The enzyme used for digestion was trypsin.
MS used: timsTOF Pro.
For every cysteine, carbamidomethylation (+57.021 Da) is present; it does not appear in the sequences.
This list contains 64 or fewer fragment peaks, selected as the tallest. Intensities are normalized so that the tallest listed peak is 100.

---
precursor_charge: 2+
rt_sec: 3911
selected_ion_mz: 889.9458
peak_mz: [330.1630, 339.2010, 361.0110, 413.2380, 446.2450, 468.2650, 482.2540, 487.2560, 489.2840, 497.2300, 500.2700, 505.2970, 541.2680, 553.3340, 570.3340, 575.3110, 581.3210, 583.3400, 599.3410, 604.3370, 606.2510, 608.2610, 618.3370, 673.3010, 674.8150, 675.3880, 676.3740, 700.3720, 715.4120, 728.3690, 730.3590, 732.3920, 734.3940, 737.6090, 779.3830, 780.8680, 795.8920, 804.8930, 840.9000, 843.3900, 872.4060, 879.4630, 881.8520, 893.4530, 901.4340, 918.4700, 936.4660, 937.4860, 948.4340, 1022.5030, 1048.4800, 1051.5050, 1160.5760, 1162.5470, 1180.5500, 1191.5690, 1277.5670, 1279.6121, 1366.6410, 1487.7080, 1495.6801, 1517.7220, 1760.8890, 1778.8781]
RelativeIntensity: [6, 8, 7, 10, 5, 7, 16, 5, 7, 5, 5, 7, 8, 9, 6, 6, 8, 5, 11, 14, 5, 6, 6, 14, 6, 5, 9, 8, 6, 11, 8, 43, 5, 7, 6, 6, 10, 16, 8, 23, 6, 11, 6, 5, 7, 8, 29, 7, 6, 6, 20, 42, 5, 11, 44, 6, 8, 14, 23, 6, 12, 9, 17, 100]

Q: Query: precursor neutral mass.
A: A neutral mass of 1777.877 Da follows from (m/z − 1.00728) × 2.

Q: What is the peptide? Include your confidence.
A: VALESVEDGFGATQLSR
Chance of being right: 0.99

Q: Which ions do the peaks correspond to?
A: 330.1630 -> int(LES), 413.2380 -> b4, 482.2540 -> b5-H2O, 500.2700 -> b5, 581.3210 -> b6-H2O, 599.3410 -> b6, 604.3370 -> y5, 674.8150 -> y13-H2O^2, 675.3880 -> y6, 728.3690 -> b7, 732.3920 -> y7, 795.8920 -> y15-H2O^2, 804.8930 -> y15^2, 843.3900 -> b8, 879.4630 -> y8, 918.4700 -> y9-H2O, 936.4660 -> y9, 1051.5050 -> y10, 1162.5470 -> y11-H2O, 1180.5500 -> y11, 1279.6121 -> y12, 1366.6410 -> y13, 1495.6801 -> y14, 1517.7220 -> b15, 1778.8781 -> prec

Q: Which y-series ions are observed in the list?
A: y5, y6, y7, y8, y9, y10, y11, y12, y13, y14 and y15.

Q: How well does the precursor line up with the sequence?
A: Calculated m/z: 889.9496; error: -4.3 ppm.

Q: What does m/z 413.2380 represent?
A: The peak at m/z 413.2380 is assigned to b4, which represents the first 4 residues (VALE), charge 1+.

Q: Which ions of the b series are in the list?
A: b4, b5, b6, b7, b8 and b15.